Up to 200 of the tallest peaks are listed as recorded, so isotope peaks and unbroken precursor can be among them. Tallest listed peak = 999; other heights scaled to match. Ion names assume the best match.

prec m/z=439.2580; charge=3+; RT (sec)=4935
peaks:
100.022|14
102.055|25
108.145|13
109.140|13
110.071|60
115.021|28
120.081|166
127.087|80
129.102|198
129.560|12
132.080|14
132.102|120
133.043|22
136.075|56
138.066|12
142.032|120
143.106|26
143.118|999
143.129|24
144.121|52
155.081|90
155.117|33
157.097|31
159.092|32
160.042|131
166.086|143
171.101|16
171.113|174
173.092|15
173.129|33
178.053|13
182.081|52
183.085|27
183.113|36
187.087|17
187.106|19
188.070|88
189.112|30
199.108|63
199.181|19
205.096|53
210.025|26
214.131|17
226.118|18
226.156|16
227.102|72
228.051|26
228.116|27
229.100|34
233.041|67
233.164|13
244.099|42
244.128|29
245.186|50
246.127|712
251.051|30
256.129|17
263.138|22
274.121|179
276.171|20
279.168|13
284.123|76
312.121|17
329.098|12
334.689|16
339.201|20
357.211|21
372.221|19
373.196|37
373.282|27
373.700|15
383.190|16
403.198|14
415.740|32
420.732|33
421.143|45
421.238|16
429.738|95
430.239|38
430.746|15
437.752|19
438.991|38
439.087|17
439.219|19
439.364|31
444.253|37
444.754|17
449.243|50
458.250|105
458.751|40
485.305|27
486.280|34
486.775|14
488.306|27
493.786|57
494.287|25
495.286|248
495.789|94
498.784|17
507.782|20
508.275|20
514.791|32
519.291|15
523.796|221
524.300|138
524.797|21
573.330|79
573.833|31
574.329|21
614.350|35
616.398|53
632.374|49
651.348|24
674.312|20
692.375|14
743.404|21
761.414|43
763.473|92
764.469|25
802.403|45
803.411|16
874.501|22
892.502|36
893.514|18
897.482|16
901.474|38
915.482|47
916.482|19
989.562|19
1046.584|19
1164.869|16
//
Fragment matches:
a2	143.118
y8++	495.286
y9++	523.796
b2	171.113
imm F	120.081
y9++ isotope	524.300
y1	132.102
y8++ isotope	495.789
y6	763.473
y10++	573.330
internal-GPE	284.123
y5	616.398
a2 isotope	144.121
y2	245.186
y7	892.502
y8-H2O++	486.280
y9-H2O++	514.791
y10++ isotope	573.833
y3	373.282
y4	488.306
internal-KDKL	485.305
imm E	102.055
y7-H2O	874.501
y9++ 2nd isotope	524.797
internal-DKL	357.211
y9	1046.584
y8	989.562
internal-KDK	372.221
internal-VGPE	383.190
internal-FKDK	519.291
y8-NH3++	486.775
Best candidate: GIVGPEFKDKLL - 0.99
Modified residues: none
Molecular formula: C62H102N14O17
Calculated mass: 1314.7547 Da
Precursor mass error: -1.9 ppm
Matched intensity: 40%
Source protein: Plectin (PLEC, Q15149)
Taxon: Homo sapiens
Observed mass: 1314.752 Da
Stretches of unproven order: G1-I2

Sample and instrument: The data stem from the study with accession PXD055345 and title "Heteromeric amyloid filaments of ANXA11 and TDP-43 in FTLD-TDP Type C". Origin (species): Homo sapiens. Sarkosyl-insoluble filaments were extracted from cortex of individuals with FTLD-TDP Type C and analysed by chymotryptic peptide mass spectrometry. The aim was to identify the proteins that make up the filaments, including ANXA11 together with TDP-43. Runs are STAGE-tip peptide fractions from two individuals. Experimental condition: material: prefrontal cortex, sarkosyl-insoluble filament extract; clinical group: FTLD-TDP type C; extract: sarkosyl-insoluble, chymotrypsin digest; fraction: 1. Digest: chymotrypsin. Instrument and fragmentation method: Q Exactive Plus, HCD.